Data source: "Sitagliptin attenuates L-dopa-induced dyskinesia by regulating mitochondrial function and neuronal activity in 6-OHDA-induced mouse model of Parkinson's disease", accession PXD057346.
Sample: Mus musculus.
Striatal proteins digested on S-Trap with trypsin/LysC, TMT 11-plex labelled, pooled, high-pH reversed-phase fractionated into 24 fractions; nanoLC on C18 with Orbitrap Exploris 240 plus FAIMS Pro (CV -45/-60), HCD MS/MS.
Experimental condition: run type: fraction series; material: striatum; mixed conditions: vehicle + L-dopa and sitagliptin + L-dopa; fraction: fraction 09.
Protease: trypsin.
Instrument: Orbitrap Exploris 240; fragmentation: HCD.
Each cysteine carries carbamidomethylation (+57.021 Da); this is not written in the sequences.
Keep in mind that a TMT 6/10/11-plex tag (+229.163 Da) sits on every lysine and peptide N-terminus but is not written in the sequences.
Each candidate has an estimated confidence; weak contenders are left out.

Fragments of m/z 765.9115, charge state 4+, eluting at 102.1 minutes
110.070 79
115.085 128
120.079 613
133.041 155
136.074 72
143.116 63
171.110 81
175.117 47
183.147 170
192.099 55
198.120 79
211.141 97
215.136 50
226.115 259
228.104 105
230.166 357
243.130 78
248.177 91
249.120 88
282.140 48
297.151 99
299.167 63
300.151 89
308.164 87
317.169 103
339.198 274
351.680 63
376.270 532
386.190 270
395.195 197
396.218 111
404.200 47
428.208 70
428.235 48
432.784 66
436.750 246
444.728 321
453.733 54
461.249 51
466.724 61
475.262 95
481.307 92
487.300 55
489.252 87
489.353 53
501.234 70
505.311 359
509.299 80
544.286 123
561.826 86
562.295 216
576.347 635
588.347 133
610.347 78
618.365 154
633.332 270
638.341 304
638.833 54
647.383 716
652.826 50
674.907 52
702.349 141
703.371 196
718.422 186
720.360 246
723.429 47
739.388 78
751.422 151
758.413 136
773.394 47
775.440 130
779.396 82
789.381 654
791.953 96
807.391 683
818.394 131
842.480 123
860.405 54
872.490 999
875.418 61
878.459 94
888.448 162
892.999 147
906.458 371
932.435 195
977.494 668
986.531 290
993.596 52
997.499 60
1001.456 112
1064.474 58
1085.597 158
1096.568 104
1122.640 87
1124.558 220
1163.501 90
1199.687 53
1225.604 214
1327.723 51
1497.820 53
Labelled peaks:
y1	376.270
y2	505.311
y3	576.347
y4	647.383
y5	775.440
y6	872.490
y6^2	436.750
y7	986.531
y8	1085.597
y10	1327.723
y12	1497.820
b3	461.249
b4	562.295
b5	633.332
b6	720.360
b7	807.391
b8	906.458
b9	977.494
b10	1124.558
b11	1225.604
y2-18	487.300
y5-17	758.413
y6-17^2	428.235
b4-18	544.286
b6-18	702.349
b7-18	789.381
b8-18	888.448
a7	779.396
a8	878.459
a10	1096.568
VA-28 internal	143.116
VA internal	171.110
PL-28 internal	183.147
PQ-28 internal	198.120
PL internal	211.141
LE-28 internal	215.136
PQ internal	226.115
LE internal	243.130
FT internal	249.120
GLE-18 internal	282.140
PQA internal	297.151
LQG internal	299.167
GLE internal	300.151
PLQ internal	339.198
PLQG internal	396.218
QGLE internal	428.208
PLQGL internal	509.299
PLQGLE internal	638.341
imm(F)	120.079
whole tag	230.166
Proposed sequence: SSGTASSVAFTPLQGLEIVNPQAAEK, firm, 99%
Molecular formula: C129[13C]8H224N32[15N]2O44 | Monoisotopic mass: 3059.6545 Da | Error: -12.3 ppm | Intensity explained: 70% | Bond coverage: 19 of 25 | Protein's organism: Mus musculus | Neutral mass: 3059.617 Da